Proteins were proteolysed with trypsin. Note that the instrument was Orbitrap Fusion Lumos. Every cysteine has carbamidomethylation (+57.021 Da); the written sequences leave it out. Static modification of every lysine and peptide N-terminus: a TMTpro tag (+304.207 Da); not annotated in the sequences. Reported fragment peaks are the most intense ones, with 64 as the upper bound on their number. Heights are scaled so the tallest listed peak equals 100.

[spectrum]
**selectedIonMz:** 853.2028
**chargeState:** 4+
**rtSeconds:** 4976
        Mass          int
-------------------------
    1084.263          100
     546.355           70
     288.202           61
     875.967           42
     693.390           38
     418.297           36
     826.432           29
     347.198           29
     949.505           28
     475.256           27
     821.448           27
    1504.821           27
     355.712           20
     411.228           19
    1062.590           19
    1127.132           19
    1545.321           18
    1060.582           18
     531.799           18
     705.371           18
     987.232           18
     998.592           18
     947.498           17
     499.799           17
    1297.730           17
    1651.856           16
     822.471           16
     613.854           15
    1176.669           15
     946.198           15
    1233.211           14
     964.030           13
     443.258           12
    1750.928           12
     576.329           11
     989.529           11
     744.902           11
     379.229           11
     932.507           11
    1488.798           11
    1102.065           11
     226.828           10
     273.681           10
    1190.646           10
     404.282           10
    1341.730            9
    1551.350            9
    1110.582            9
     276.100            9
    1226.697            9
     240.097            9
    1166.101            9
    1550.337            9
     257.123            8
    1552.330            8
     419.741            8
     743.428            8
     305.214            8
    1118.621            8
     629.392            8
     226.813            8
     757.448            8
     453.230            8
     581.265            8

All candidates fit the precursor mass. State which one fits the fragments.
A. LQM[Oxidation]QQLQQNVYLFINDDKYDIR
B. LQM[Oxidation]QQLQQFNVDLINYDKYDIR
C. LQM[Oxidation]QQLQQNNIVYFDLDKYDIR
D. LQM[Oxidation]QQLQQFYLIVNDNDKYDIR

C - LQM[Oxidation]QQLQQNNIVYFDLDKYDIR.

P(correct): 0.99
Assignments:
546.355 b(2)
288.202 y(2)
875.967 y(11)(2+)
693.390 b(3)
418.297 b(1)
826.432 y(10)(2+)
949.505 b(5)
821.448 b(4)
1062.590 b(6)
998.592 y(5)
499.799 y(5)(2+)
1651.856 y(10)
613.854 y(7)(2+)
1750.928 y(11)
989.529 y(13)(2+)
744.902 y(9)(2+)
932.507 y(12)(2+)
1488.798 y(9)
1102.065 y(15)-NH3(2+)
1190.646 b(7)
1341.730 y(8)
1110.582 y(15)(2+)
276.100 internal-QM[Oxidation]
1226.697 y(7)
1166.101 y(16)-NH3(2+)
257.123 internal-QQ
305.214 tag ion
629.392 b(3)-CH4SO
757.448 b(4)-CH4SO
Looks chimeric with: VGDEIEIIGIRPTQKTTVTGIEMFR (4+, m/z 853.73): y(3) 453.230, b(3) 576.329, b(4) 705.371, b(6) 947.498, b(7) 1060.582